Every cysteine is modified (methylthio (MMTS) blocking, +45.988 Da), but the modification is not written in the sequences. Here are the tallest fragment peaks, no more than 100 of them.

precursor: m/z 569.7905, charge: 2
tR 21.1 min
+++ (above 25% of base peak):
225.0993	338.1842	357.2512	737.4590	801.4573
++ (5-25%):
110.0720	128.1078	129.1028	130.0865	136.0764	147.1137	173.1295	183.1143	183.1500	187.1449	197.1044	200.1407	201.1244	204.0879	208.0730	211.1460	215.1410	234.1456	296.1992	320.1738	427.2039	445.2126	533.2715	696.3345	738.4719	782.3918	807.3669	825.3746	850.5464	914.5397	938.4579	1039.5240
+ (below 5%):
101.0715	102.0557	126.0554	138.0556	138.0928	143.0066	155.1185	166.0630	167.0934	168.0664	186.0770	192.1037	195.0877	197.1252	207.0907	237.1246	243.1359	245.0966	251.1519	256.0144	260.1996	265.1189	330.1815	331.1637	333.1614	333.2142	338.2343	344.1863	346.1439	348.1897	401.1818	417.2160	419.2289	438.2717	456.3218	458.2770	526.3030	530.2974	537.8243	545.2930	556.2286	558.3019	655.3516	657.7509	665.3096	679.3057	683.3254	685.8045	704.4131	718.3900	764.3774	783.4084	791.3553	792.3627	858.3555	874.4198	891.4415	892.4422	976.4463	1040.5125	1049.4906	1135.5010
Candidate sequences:
* VTLEYNANSK | very high
Chemical formula: C49H79N13O18
Intensity explained: 27%
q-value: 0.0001
Protein's organism: Saccharomyces cerevisiae
Assignments: {"immonium E": 102.0557, "y1-H2O": 129.1028, "y1-NH3": 130.0865, "immonium Y": 136.0764, "y1": 147.1137, "a2": 173.1295, "b2-H2O": 183.1143, "b2": 201.1244, "y2": 234.1456, "b3-H2O": 296.1992, "y3-H2O": 330.1815, "y3-NH3": 331.1637, "internal TLE": 344.1863, "y3": 348.1897, "y4": 419.2289, "y5": 533.2715, "y6-NH3": 679.3057, "y6": 696.3345, "y7-H2O": 807.3669, "y7": 825.3746, "y8": 938.4579}

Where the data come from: Organism of origin: Saccharomyces cerevisiae. Digestion protease: trypsin.